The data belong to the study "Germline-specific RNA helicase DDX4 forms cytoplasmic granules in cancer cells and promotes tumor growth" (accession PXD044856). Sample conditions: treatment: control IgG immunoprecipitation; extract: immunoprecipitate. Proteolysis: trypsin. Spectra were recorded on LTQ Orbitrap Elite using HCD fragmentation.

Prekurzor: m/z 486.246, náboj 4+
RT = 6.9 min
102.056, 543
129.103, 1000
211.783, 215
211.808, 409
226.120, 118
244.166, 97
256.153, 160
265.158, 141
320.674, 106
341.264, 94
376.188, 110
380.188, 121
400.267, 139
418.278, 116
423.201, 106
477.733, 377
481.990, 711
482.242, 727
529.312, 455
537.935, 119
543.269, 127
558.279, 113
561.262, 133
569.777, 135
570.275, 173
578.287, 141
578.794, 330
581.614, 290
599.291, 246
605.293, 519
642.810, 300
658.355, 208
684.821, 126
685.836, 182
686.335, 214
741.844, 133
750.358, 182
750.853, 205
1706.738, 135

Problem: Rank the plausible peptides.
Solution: KADKESRPENEEERPK, probability 99%

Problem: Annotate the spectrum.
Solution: 102.06 (immonium E); 129.10 (y1-H2O); 244.17 (y2); 256.15 (y4-H2O²⁺); 265.16 (y4²⁺); 320.67 (y5-H2O²⁺); 400.27 (y3); 481.99 (p-NH3⁴⁺); 482.24 (p-NH3⁴⁺ 13C); 529.31 (y4); 543.27 (y13³⁺); 569.78 (b10-NH3²⁺); 570.28 (b10-NH3²⁺ 13C); 578.29 (b10²⁺); 581.61 (y14³⁺); 599.29 (b15³⁺); 605.29 (y15³⁺); 642.81 (b11²⁺); 658.36 (y5); 685.84 (y11²⁺); 686.34 (y11²⁺ 13C); 741.84 (y12-NH3²⁺); 750.36 (y12²⁺); 750.85 (y12²⁺ 13C)

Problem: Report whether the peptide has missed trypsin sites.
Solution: Uncut after K1 and K4; total 2.